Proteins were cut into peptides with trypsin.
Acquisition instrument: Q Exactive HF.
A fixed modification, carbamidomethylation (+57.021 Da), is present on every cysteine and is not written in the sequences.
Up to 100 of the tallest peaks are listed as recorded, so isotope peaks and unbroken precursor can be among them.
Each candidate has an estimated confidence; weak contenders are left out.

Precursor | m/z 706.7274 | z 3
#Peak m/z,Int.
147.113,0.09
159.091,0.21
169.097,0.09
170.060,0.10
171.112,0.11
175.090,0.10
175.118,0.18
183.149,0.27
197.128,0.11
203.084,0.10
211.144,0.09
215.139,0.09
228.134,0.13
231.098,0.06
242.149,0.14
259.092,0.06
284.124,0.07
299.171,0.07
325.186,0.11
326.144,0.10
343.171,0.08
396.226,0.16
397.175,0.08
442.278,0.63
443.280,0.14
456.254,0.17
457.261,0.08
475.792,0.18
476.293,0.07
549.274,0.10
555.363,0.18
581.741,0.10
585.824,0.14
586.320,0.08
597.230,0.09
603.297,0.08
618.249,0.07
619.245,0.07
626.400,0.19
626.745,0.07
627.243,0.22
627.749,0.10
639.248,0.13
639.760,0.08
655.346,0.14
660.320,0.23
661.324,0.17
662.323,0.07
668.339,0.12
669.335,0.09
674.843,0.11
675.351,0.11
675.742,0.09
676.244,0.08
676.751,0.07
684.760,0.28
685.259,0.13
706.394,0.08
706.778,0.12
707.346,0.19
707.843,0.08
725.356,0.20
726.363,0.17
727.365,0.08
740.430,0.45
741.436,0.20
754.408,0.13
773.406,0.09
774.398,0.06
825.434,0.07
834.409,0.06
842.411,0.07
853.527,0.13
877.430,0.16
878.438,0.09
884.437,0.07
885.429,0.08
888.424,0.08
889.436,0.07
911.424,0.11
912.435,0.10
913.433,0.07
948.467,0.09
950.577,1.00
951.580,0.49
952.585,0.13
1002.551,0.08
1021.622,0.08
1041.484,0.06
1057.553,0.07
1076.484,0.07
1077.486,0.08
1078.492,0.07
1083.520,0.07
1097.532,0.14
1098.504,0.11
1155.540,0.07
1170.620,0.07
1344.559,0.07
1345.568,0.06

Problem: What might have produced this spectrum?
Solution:
1) AAVQEGVVAGGGTAPINAIPAVR [0.99]

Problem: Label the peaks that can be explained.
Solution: y1 (175.118); internal VAG (228.134); b3 (242.149); internal AVQ (299.171); internal PIN (325.186); internal APIN (396.226); y4 (442.278); y4 M+1 (443.280); y9++ (475.792); y9++ M+1 (476.293); y5 (555.363); y6 (626.400); b7 (655.346); y7 (740.430); y7 M+1 (741.436); b8 (754.408); b9 (825.434); y8 (853.527); y9 (950.577); y9 M+1 (951.580); y9 M+2 (952.585); y10 (1021.622)
Probably mixed in: RGEIPDGWEGMDIGPETEK [z=3] - y1 (147.113); b3 (343.171); b4 (456.254); y5 (603.297); y6 (660.320); b6 (668.339); b7 (725.356); y7 (773.406); y8 (888.424)